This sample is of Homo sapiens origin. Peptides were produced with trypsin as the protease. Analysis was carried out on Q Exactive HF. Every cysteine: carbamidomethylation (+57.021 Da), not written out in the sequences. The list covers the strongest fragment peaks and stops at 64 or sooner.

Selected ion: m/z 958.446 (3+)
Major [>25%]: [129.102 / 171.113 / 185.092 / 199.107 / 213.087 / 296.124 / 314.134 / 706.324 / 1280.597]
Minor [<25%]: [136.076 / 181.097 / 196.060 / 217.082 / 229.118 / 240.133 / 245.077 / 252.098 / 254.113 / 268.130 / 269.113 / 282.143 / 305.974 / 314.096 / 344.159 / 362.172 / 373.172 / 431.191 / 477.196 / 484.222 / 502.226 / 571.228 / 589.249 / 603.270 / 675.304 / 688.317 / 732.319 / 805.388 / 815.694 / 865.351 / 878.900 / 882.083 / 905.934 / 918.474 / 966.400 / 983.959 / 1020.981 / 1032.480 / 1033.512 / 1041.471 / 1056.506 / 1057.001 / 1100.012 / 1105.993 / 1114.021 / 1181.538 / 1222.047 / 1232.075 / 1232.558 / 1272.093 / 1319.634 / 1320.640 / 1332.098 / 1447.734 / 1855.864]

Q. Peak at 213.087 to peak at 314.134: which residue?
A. The residue mass of threonine (T) is 101.048, which matches the gap of 101.047.

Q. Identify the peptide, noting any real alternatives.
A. DPTPTYSATEDTFKDTANLVKEDSEV [99%]

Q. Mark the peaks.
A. 136.076: imm(Y) | 171.113: int(PT-CO) | 181.097: int(PT-H2O) | 185.092: a2 | 199.107: int(PT) | 213.087: b2 | 217.082: int(DT) | 229.118: y2-H2O | 245.077: int(ED) | 296.124: b3-H2O | 314.134: b3 | 344.159: int(PTY-H2O) | 362.172: int(PTY) | 373.172: int(KED) | 675.304: b6 | 688.317: y6-H2O | 706.324: y6 | 805.388: y7 | 905.934: y16++ | 918.474: y8 | 1020.981: y18++ | 1056.506: y19++ | 1057.001: y19++ iso1 | 1100.012: y20++ | 1181.538: y21++ | 1232.075: y22++ | 1272.093: y23-NH3++ | 1280.597: y23++ | 1319.634: y12 | 1447.734: y13

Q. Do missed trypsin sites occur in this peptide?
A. Cleavage was missed after K14 and K21, for a total of 2.

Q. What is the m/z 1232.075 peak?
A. Assignment for m/z 1232.075: y22++, i.e. the last 22 residues (TYSATEDTFKDTANLVKEDSEV), charge 2+.